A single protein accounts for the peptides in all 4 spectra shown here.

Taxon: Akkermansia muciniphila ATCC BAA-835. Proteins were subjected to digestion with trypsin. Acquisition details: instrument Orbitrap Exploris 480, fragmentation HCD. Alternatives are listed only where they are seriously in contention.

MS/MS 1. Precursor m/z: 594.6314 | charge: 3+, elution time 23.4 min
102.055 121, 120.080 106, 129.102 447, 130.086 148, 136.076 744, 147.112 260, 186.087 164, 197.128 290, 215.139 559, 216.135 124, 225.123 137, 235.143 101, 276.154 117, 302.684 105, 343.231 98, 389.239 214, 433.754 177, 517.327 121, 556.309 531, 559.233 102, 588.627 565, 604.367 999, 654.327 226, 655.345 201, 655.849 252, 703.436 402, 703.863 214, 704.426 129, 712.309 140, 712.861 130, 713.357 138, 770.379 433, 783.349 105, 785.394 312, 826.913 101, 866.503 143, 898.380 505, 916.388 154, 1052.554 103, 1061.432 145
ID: ELDDKEADYVSKLEK, 99%
Peak identities:
102.055 a1+
129.102 y1-H2O+
130.086 y1-NH3+
136.076 imm. Y
147.112 y1+
215.139 a2+
216.135 internal SK
225.123 b2-H2O+
276.154 y2+
302.684 y5++
389.239 y3+
433.754 y7++
517.327 y4+
588.627 precursor-H2O+++
604.367 y5+
655.345 y11++
655.849 y11++ isotope
703.436 y6+
703.863 y12-H2O++
712.309 b6-H2O+
712.861 y12++
713.357 y12++ isotope
770.379 y13++
783.349 b7-H2O+
826.913 y14++
866.503 y7+
898.380 b8-H2O+
916.388 b8+
1052.554 y9+
1061.432 b9-H2O+

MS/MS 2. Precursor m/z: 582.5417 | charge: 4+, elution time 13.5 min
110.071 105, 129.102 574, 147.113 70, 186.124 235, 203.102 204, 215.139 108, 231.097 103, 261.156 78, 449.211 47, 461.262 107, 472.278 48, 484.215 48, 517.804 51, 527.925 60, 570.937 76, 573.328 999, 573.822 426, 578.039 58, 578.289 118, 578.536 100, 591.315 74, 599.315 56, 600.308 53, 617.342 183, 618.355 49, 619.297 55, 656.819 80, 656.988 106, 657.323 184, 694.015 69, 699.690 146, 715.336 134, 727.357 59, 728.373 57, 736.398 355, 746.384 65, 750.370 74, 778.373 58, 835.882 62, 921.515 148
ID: TEKLGKDGWDVSHQEPMKNK, 99%
Peak identities:
110.071 imm. H
129.102 y1-H2O+
147.113 y1+
203.102 a2+
231.097 b2+
261.156 y2+
472.278 b4+
527.925 b14+++
570.937 b15+++
578.039 precursor-H2O++++
578.289 precursor-NH3++++
578.536 precursor-NH3++++ isotope
617.342 y5+
619.297 y16+++
656.819 y11++
656.988 y17+++
657.323 y17+++ isotope
699.690 y18+++
727.357 b13++
728.373 y6-H2O+
746.384 y6+
778.373 y13++
835.882 y14++

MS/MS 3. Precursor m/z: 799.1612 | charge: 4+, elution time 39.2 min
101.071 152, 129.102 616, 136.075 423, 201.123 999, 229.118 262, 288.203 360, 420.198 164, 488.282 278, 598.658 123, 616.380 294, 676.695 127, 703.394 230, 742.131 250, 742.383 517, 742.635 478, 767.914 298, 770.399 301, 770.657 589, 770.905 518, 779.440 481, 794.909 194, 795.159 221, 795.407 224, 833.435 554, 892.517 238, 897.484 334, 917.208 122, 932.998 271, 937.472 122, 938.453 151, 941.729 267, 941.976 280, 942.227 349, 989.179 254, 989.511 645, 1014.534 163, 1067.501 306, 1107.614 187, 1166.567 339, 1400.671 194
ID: DLPPRTEEEVYAKMEGIQSQLYKAELR, 99%
Peak identities:
101.071 imm. Q
136.075 imm. Y
201.123 a2+
229.118 b2+
288.203 y2+
488.282 y4+
598.658 y15+++
616.380 y5+
676.695 y17+++
703.394 y12++
742.131 y25++++
742.383 y25++++ isotope
742.635 y25++++ 2nd isotope
767.914 y13++
770.399 y26++++
770.657 y26++++ isotope
770.905 y26++++ 2nd isotope
779.440 y6+
794.909 precursor-NH3++++
795.159 precursor-NH3++++ isotope
795.407 precursor-NH3++++ 2nd isotope
833.435 y14++
892.517 y7+
897.484 y15++
932.998 y16++
938.453 b8+
989.179 y25+++
989.511 y25+++ isotope
1014.534 y17++
1067.501 b9+
1107.614 y9+
1166.567 b10+
1400.671 b12+

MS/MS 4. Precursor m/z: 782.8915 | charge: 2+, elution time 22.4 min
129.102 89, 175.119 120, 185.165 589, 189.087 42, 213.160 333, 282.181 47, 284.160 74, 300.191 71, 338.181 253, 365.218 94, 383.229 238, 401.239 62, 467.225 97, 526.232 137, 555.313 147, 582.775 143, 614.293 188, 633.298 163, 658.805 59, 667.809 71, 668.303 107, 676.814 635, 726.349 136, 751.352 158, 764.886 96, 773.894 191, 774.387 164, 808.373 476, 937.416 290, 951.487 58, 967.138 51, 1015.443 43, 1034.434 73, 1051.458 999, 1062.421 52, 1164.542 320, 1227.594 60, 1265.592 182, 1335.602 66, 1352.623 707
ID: LVSTINEGHFEYR, 99%
Peak identities:
175.119 y1+
185.165 a2+
189.087 internal ST
213.160 b2+
282.181 b3-H2O+
300.191 b3+
338.181 y2+
383.229 b4-H2O+
401.239 b4+
467.225 y3+
526.232 y8++
582.775 y9++
614.293 y4+
633.298 y10++
667.809 y11-H2O++
668.303 y11-NH3++
676.814 y11++
726.349 y12++
751.352 y5+
808.373 y6+
937.416 y7+
951.487 b9+
1034.434 y8-NH3+
1051.458 y8+
1164.542 y9+
1227.594 b11+
1265.592 y10+
1335.602 y11-NH3+
1352.623 y11+

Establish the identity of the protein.
Non-specific serine/threonine protein kinase (Amuc_1769, B2UMN1).

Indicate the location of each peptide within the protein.
ELDDKEADYVSKLEK (120-134), LVSTINEGHFEYR (245-257), TEKLGKDGWDVSHQEPMKNK (482-501), DLPPRTEEEVYAKMEGIQSQLYKAELR (924-950).

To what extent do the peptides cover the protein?
Residues covered: 75; residues in the protein: 1171; coverage: 6%.